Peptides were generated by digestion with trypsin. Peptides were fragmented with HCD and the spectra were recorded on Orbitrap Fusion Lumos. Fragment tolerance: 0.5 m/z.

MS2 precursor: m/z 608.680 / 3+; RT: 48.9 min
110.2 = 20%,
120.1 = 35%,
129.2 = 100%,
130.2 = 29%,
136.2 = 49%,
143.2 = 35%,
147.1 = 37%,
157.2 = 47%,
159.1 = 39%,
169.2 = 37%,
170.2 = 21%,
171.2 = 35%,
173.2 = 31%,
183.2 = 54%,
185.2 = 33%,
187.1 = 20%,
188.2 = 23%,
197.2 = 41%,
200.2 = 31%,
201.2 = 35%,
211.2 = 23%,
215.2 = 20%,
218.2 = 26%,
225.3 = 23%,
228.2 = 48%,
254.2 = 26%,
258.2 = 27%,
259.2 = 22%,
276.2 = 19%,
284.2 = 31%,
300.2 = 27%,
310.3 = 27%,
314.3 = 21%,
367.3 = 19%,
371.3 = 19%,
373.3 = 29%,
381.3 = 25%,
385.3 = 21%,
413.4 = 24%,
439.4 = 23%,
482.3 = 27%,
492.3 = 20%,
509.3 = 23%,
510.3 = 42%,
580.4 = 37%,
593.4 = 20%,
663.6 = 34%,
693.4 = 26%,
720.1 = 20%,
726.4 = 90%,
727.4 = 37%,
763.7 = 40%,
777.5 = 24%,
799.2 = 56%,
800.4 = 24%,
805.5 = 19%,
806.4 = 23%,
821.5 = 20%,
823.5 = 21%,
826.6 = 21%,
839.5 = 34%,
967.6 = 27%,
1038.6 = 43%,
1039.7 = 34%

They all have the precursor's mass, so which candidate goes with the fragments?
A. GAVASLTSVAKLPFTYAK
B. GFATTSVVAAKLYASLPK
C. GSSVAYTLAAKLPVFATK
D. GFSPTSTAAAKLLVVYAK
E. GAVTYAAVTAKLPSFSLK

Answer: A
The counts of b and y ions that match are 14 for A, 6 for B, 3 for C, 6 for D and 7 for E.

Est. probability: 0.99
Peak annotations: 147.1 is y1 | 218.2 is y2 | 381.3 is y3 | 482.3 is y4 | 726.4 is y6 | 839.5 is y7 | 967.6 is y8 | 1038.6 is y9 | 663.6 is y12^2 | 720.1 is y13^2 | 763.7 is y14^2 | 799.2 is y15^2 | 228.2 is b3 | 821.5 is y7-H2O | 129.2 is b2 or y1-H2O | 200.2 is a3 or y2-H2O | 120.1 is immonium F | 136.2 is immonium Y | 727.4 is y6 iso1 | 1039.7 is y9 iso1